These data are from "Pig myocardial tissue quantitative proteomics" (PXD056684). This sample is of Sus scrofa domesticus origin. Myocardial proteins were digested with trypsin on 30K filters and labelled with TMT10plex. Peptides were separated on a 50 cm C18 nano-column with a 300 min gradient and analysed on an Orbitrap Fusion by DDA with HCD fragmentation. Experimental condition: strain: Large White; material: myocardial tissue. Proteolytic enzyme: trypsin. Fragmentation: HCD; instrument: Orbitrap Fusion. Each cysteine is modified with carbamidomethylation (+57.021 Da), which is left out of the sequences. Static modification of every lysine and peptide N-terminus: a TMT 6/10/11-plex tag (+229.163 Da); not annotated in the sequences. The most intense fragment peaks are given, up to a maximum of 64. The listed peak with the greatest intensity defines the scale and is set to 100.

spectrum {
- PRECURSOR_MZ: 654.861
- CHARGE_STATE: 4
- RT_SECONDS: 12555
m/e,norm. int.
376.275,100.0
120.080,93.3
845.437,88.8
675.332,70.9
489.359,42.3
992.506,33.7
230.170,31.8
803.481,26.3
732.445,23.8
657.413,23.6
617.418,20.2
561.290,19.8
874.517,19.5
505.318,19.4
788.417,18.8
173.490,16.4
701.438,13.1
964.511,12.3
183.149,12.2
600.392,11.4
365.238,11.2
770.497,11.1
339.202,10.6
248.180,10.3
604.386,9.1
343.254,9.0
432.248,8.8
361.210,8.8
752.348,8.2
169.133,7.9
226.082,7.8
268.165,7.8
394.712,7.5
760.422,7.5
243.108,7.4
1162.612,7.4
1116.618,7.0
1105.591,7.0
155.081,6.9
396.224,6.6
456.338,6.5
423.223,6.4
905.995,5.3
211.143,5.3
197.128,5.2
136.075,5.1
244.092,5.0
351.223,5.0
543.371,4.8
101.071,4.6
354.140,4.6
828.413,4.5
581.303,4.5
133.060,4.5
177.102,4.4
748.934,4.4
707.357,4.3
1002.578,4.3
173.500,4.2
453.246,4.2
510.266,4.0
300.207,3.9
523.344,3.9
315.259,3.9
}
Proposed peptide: MAENLGFLGPLQNQAADQIK
Reliability: 0.99
Theoretical neutral mass: 2615.4147 Da
Intensity explained: 77%
Bond coverage: 17 of 19
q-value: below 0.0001
Stretches of unproven order: P10-Q12
Fragment ions: 101.071 immonium Q | 120.080 immonium F | 155.081 internal-GP | 183.149 internal-PL-CO | 211.143 internal-PL | 226.082 internal-EN-H2O | 230.170 cleaved tag | 243.108 internal-QN | 244.092 internal-EN | 268.165 internal-LGP | 339.202 internal-PLQ | 361.210 b1 | 376.275 y1 | 396.224 internal-GPLQ | 432.248 b2 | 453.246 internal-PLQN | 489.359 y2 | 561.290 b3 | 581.303 internal-PLQNQ | 600.392 y3-NH3 | 617.418 y3 | 675.332 b4 | 732.445 y4 | 760.422 a5 | 788.417 b5 | 803.481 y5 | 828.413 b6-NH3 | 845.437 b6 | 874.517 y6 | 905.995 y15-H2O++ | 964.511 a7 | 992.506 b7 | 1002.578 y7 | 1105.591 b8 | 1116.618 y8 | 1162.612 b9